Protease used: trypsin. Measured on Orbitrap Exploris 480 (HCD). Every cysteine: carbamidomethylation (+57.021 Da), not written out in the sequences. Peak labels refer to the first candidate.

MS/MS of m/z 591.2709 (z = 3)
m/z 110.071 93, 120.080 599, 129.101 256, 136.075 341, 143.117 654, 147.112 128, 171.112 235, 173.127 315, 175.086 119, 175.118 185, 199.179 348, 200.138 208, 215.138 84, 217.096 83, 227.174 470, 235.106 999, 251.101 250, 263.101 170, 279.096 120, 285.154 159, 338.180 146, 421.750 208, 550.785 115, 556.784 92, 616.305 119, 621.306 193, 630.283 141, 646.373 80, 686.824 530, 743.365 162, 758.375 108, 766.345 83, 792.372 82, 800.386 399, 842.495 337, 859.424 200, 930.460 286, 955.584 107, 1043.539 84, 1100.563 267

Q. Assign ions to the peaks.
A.
- 175.118: y1 +R
- 338.180: y2 +Y
- 630.283: y4 +YE
- 758.375: y5 +K
- 859.424: y6 +T
- 930.460: y7 +A
- 1043.539: y8 +L
- 1100.563: y9 +G
- 550.785: y9^2
- 616.305: y10^2 +M
- 263.101: b2 +DF
- 235.106: a2
- 120.080: imm. F
- 136.075: imm. Y

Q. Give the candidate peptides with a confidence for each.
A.
* DFDYMGLATKYEYR	0.99

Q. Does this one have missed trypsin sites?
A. Missed cleavages: 1; C-terminal to K10.

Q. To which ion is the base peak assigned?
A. The m/z 235.106 peak is a2, meaning the first 2 residues (DF), charge 1+, minus CO.

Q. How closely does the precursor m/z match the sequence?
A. -0.8 ppm, based on a calculated m/z of 591.2714.